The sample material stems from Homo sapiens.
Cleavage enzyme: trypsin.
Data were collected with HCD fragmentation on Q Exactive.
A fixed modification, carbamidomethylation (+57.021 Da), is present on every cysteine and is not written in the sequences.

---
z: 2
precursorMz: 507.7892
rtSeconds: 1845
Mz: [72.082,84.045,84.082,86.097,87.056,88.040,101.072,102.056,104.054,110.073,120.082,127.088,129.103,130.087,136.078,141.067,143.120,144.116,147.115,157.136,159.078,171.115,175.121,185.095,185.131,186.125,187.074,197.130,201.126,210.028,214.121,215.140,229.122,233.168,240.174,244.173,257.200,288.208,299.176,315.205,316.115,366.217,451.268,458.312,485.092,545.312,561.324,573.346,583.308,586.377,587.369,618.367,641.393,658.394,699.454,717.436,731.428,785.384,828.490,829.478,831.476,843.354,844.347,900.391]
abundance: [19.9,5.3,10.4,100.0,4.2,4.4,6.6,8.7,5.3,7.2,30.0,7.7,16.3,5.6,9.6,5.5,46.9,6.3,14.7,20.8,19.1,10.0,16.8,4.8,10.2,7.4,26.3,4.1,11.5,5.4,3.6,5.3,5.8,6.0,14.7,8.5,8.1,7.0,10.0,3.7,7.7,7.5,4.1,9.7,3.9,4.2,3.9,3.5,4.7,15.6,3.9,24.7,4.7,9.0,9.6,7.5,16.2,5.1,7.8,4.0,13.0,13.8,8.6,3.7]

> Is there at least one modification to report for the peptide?
None.

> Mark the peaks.
175.121 [y1 +R], 288.208 [y2 +L], 458.312 [y4 +AV], 586.377 [y5 +Q], 699.454 [y6 +L], 828.490 [y7 +E], 187.074 [b2 +GE], 316.115 [b3 +E], 159.078 [a2], 299.176 [int. QAV], 72.082 [immonium V], 84.045 [immonium E-H2O], 86.097 [immonium L/I], 101.072 [immonium Q], 102.056 [immonium E]

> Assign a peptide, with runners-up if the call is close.
#1 GEELQAVLR, very strong, 99%

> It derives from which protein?
Gem-associated protein 4 (GEMIN4, P57678), residues 328 to 336.

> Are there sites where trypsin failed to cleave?
None present.

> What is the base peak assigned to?
mz=86.097; ion=immonium L/I; description=the immonium ion of leucine or isoleucine